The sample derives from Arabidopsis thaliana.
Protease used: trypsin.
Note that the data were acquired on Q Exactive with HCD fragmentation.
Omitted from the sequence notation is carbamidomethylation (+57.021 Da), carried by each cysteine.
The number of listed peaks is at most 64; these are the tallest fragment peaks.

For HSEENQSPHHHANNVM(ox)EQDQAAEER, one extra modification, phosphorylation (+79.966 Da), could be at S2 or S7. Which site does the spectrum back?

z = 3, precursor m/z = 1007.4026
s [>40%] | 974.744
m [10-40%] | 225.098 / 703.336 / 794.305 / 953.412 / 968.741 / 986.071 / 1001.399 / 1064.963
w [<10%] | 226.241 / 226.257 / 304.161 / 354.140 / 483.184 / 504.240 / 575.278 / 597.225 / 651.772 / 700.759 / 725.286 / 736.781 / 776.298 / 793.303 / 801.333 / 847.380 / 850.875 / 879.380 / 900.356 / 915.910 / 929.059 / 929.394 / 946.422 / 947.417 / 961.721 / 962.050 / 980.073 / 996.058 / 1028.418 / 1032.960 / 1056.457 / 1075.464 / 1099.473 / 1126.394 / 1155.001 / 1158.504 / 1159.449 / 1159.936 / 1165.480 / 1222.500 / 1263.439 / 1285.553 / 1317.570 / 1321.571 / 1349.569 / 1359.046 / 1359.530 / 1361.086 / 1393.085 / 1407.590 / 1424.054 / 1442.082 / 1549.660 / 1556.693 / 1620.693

The signal assigned to b2 at 225.098, b4 at 483.184 and b6 at 725.286 is compatible with S7 and not with S2. The modification is on S7: HSEENQS(ph)PHHHANNVM(ox)EQDQAAEER.

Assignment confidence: 99%
Fragment assignments:
y2	304.161
y4	504.240
y5	575.278
y6	703.336
y8	946.422
y9	1075.464
y10	1222.500
y11	1321.571
y13	1549.660
y14	1620.693
y15²⁺	879.380
y18²⁺	1064.963
y24²⁺	1442.082
y24³⁺	961.721
b2	225.098
b3	354.140
b4	483.184
b5	597.225
b6	725.286
b9	1126.394
b11²⁺	700.759
b13²⁺	793.303
y7-NH3	801.333
y8-NH3	929.394
y10-CH4SO	1158.504
y14-CH4SO	1556.693
y15-CH4SO²⁺	847.380
y18-CH4SO²⁺	1032.960
y18-NH3²⁺	1056.457
y19-H3PO4²⁺	1099.473
y23-H3PO4²⁺	1349.569
y24-H3PO4²⁺	1393.085
b7-H3PO4	794.305
b9-H3PO4	1028.418
b10-H3PO4	1165.480
b11-H3PO4²⁺	651.772
b15-H3PO4²⁺	850.875
precursor-H3PO4³⁺	974.744
precursor-CH4SO³⁺	986.071
precursor-H2O³⁺	1001.399
y8+i	947.417
y24³⁺+i	962.050